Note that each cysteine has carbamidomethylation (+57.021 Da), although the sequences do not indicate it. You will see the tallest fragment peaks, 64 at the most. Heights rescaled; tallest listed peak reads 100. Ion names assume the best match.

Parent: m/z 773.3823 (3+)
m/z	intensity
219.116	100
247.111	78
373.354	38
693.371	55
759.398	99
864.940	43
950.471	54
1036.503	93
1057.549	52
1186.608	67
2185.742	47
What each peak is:
a2	219.12
y7	759.40
b2	247.11
y11	1186.61
y13^2	693.37
y18^2	950.47
ID: M[Oxidation]VTAEQADAAKEGLQGEVIEGR
Certainty: probable, 90%
Mods: oxidation on M1 | Formula: C95H160N28O37S | Mass error: +1.3 ppm | Matched intensity: 62% | Cleavages seen: 5 of 21 | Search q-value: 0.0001 | Protein match: RRM domain-containing protein (ASPBRDRAFT_42099, A0A1L9UL50) | Residues: 108-129 | Taxon: Aspergillus brasiliensis | Residues whose order the peaks leave open: M1-V2, T3-A4, E5-A9, A10-K11, E12-Q15, G16-R22

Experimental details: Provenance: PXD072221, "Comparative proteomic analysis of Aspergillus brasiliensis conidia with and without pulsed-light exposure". The biological source of the sample is Aspergillus brasiliensis CBS 101740. The sample: strain: CBS 101740; material: conidia; treatment: untreated control; dose: 0 J/cm2. Enzymatic digestion was performed using trypsin. Run on Q Exactive HF.